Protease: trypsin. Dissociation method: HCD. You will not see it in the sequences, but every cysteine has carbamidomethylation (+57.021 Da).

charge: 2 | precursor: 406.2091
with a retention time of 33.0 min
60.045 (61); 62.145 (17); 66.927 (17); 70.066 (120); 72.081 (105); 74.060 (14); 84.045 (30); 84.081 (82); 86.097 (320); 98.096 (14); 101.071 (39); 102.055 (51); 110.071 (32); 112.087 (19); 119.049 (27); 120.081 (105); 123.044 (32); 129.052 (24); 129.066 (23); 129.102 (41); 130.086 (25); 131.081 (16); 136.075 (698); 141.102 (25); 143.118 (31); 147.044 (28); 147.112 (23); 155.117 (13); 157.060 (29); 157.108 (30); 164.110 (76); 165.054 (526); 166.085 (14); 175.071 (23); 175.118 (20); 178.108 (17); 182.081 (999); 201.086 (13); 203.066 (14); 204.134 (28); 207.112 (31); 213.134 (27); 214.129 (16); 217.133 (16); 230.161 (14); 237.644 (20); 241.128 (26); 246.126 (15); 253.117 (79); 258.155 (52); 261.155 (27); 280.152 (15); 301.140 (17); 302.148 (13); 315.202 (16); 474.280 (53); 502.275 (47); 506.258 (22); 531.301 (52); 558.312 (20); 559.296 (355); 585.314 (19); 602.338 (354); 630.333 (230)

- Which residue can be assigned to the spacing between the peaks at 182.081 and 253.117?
  It works out to 71.036, which fits alanine (A) (residue mass 71.037).

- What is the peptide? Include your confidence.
  RTPFGAY, probable, 90%

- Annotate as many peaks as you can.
  Imm-P	70.066
Imm-T	74.060
internal-GA-CO	101.071
Imm-R-NH3	112.087
Imm-F	120.081
internal-GA	129.066
Imm-Y	136.075
y(1)+	182.081
a(2)+	230.161
b(2)-NH3+	241.128
y(2)+	253.117
b(2)+	258.155
b(5)++	280.152
internal-PFG	302.148
a(4)+	474.280
b(4)+	502.275
a(5)+	531.301
b(5)+	559.296
a(6)+	602.338
b(6)+	630.333